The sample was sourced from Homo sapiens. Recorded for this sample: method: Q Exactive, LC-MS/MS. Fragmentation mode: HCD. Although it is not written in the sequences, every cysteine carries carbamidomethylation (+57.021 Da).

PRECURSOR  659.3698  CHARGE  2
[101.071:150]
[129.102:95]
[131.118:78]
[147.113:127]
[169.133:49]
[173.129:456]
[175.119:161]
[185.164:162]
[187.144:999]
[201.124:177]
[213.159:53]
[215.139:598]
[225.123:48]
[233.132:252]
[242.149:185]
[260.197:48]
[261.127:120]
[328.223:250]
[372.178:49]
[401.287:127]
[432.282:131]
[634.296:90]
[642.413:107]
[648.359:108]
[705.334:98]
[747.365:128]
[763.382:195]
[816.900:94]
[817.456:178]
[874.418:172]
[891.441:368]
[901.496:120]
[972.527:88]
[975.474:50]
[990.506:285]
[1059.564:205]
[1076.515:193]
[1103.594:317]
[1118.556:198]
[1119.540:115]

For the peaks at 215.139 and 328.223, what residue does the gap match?
Delta = 113.084; match: leucine or isoleucine (L/I) (residue mass 113.084).

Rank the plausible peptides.
TILVQDTDTALK (prob. 99%)

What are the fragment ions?
- y1, 147.113
- y2, 260.197
- y4, 432.282
- y6, 648.359
- y7, 763.382
- y8, 891.441
- y9, 990.506
- y10, 1103.594
- b2, 215.139
- b3, 328.223
- y1-H2O, 129.102
- y8-NH3, 874.418
- a2, 187.144
- int(LV-CO), 185.164
- int(LV), 213.159
- imm. Q, 101.071

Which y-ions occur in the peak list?
y1, y2, y4, y6, y7, y8, y9 and y10.

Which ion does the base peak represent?
mz=187.144; ion=a2; description=the first 2 residues (TI), charge 1+, minus CO

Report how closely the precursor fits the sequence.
+4.8 ppm, based on a calculated m/z of 659.3666.